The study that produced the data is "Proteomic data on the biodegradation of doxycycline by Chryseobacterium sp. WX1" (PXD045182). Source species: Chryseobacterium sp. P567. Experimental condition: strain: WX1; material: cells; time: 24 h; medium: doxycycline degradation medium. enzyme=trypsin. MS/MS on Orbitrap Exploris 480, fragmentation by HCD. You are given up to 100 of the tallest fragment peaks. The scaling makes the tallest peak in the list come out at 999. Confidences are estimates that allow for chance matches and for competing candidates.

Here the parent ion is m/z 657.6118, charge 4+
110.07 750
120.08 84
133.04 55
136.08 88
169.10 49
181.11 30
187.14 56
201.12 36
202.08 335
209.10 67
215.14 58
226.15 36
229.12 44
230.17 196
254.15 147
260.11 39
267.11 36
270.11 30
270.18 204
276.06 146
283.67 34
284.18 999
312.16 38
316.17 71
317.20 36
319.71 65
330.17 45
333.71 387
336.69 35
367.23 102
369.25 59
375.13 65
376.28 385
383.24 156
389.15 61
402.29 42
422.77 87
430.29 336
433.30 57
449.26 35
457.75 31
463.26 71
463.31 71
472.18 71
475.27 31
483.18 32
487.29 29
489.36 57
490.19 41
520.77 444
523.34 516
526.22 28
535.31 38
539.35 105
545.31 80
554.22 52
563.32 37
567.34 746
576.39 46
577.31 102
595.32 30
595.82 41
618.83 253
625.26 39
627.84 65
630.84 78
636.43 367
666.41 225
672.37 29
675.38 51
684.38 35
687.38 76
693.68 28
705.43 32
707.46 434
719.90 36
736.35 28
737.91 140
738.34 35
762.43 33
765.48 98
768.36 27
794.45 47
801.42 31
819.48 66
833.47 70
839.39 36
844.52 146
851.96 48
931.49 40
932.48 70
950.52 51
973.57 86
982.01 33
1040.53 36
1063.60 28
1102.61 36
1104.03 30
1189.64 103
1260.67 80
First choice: [TMT6plex]-SLHVVC[Carbamidomethyl]DLTLASEEHAIFK[TMT6plex] (firm)
Modified residues: a TMT 6/10/11-plex tag on the N-terminus, carbamidomethylation on C6 and a TMT 6/10/11-plex tag on K19
Mass error: -0.5 ppm
Matched intensity: 77%
Cleavages seen: 18 of 18
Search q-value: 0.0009
Peptide ends: one end was not made by the enzyme
Annotated peaks: 110.07 is imm H; 120.08 is imm F; 133.04 is imm C(cam); 181.11 is int(HA-CO); 187.14 is int(LT-CO); 201.12 is int(DL-CO); 209.10 is int(HA); 215.14 is int(LT); 229.12 is int(DL); 230.17 is tag ion; 260.11 is int(VC[Carbamidomethyl]); 267.11 is int(EH); 276.06 is int(C[Carbamidomethyl]D); 284.18 is b3++; 312.16 is int(DLT-H2O); 317.20 is b1; 330.17 is int(DLT); 333.71 is b4++; 375.13 is int(VC[Carbamidomethyl]D); 376.28 is y1; 383.24 is b5++; 389.15 is int(C[Carbamidomethyl]DL); 402.29 is a2; 422.77 is y5++; 430.29 is b2; 463.26 is b6++; 483.18 is int(SEEH); 487.29 is y6++; 490.19 is int(C[Carbamidomethyl]DLT); 520.77 is b7++; 523.34 is y2; 539.35 is a3; 567.34 is b3; 577.31 is b8++; 595.32 is y8++; 595.82 is y8++ isotope; 618.83 is b9-H2O++; 627.84 is b9++; 630.84 is y9++; 636.43 is y3; 666.41 is b4; 675.38 is b10-H2O++; 684.38 is b10++; 687.38 is y10++; 707.46 is y4; 719.90 is b11++; 737.91 is y11++; 765.48 is b5; 794.45 is y12++; 844.52 is y5; 851.96 is y13++; 973.57 is y6; 1040.53 is b7; 1102.61 is y7; 1189.64 is y8; 1260.67 is y9